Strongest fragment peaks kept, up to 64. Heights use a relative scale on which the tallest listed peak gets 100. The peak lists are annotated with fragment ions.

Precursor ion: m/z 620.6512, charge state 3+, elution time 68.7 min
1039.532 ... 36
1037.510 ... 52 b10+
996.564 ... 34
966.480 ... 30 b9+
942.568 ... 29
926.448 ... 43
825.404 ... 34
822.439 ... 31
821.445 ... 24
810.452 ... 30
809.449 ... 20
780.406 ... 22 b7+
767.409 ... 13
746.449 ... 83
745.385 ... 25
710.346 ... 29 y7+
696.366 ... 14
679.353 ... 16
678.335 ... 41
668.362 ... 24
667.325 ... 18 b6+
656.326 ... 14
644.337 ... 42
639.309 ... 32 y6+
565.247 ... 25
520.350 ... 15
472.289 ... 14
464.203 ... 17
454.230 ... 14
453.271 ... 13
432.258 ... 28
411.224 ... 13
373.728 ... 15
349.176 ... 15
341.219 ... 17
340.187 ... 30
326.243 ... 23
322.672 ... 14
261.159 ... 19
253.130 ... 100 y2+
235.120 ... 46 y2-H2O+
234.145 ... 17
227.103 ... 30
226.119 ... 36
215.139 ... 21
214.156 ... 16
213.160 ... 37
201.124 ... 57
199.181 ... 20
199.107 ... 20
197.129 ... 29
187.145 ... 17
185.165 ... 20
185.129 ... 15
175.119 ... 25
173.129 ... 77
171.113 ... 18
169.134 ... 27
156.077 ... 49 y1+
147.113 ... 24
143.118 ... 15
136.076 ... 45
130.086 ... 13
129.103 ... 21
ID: MALVHDIGEAIAGDITPH (prob. 90%)
Mods: none; Precursor error: +3.8 ppm; Intensity explained: 21%; Bond coverage: 8 of 17; Specificity: one end was not made by the enzyme

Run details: Digest: trypsin. The peptide ions were fragmented by HCD.